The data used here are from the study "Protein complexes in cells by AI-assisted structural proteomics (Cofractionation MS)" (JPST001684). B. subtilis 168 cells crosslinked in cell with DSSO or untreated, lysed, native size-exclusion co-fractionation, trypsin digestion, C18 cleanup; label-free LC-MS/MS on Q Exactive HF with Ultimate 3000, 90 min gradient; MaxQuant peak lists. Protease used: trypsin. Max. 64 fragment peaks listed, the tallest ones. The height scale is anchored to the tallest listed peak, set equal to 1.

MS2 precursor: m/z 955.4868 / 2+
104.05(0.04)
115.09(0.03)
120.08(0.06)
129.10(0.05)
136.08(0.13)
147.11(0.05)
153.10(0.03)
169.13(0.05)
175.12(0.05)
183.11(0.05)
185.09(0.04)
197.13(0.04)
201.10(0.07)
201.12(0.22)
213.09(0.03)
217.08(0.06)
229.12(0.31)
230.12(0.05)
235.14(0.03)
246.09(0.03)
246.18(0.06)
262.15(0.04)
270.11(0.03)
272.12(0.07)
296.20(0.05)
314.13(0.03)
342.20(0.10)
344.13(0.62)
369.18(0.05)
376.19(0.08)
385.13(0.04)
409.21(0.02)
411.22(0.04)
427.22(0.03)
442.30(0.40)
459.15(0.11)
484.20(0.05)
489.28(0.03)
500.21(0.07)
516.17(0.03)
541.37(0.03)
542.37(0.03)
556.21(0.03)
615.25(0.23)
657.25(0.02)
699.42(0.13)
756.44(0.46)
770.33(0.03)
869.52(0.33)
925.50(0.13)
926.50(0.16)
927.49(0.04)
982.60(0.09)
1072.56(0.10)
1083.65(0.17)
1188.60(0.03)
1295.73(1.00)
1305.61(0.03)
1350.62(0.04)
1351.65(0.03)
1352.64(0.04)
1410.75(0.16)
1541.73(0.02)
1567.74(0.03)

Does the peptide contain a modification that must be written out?
No.

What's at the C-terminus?
Arginine, written R.

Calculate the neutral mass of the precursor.
(m/z − 1.00728) × 2 = 1908.959 Da.

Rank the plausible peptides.
VGDPMDPDTIIGPLINSR
P(correct): 99%

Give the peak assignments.
175.12 = y1, 262.15 = y2, 376.19 = y3, 489.28 = y4, 699.42 = y6, 756.44 = y7, 869.52 = y8, 982.60 = y9, 1083.65 = y10, 1295.73 = y12, 1410.75 = y13, 272.12 = b3, 369.18 = b4, 500.21 = b5, 615.25 = b6, 129.10 = a2, 185.09 = int DP-CO, 213.09 = int DP, 217.08 = int DT, 270.11 = int GDP, 314.13 = int PDT, 344.13 = int DPM, 459.15 = int DPMD, 556.21 = int PMDPD, 104.05 = imm M